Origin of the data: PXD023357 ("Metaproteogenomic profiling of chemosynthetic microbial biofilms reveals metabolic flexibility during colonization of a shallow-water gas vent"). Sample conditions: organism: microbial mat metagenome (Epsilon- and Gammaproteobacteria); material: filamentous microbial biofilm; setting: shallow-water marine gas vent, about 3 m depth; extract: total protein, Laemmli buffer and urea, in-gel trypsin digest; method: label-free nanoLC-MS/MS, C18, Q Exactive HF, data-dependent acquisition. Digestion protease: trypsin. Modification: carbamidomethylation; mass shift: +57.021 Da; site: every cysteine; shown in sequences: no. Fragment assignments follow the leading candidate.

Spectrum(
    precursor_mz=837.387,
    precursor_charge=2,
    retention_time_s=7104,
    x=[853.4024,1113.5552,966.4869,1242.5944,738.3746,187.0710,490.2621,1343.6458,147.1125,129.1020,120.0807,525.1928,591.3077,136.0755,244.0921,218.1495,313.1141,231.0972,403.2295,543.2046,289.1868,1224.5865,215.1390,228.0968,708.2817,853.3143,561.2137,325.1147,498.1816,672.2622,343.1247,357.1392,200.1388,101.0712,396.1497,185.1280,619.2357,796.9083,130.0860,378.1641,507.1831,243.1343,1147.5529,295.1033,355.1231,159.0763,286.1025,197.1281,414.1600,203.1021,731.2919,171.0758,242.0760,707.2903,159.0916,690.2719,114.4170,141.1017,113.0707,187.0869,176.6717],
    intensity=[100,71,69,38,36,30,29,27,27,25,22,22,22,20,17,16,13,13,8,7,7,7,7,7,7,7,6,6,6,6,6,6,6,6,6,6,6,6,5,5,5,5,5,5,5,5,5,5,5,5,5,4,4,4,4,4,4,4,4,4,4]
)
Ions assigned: none made
Match: unknown